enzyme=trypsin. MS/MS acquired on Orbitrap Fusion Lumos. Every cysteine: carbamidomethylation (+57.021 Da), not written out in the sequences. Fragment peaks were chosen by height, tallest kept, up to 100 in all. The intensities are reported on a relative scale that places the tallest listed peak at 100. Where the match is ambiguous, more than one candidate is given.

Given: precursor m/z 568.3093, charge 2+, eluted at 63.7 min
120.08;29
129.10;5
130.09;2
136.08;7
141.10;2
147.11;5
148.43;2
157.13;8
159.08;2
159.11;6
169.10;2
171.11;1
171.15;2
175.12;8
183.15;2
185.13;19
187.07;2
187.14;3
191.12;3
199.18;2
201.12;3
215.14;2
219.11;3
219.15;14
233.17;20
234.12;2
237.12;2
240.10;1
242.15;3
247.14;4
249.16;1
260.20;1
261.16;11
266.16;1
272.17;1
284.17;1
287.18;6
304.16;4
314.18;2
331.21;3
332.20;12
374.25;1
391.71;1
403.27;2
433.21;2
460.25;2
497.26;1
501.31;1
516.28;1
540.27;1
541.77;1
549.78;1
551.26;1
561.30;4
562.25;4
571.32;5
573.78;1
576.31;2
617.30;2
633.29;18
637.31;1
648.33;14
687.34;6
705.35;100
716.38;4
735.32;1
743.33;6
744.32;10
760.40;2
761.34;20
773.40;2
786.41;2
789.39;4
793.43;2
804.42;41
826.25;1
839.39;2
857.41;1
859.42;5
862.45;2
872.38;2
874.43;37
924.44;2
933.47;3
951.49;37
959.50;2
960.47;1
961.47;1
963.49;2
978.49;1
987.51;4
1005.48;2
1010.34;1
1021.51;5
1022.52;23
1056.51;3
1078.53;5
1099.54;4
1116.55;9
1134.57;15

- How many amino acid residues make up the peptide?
  11 residues.

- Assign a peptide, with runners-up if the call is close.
  IAFVGSTEVGR, high, 99%

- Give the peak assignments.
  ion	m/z
y7	705.35
y8	804.42
y9	951.49
F immonium	120.08
y10	1022.52
b2	185.13
int. FV-28	219.15
y6	648.33
b3	332.20
a2	157.13
y1	175.12
y7-18	687.34
y5	561.30
int. FV	247.14
int. FVG	304.16
y3	331.21
int. AF	219.11
y9-18	933.47
int. AF-28	191.12
y8-18	786.41
y4	460.25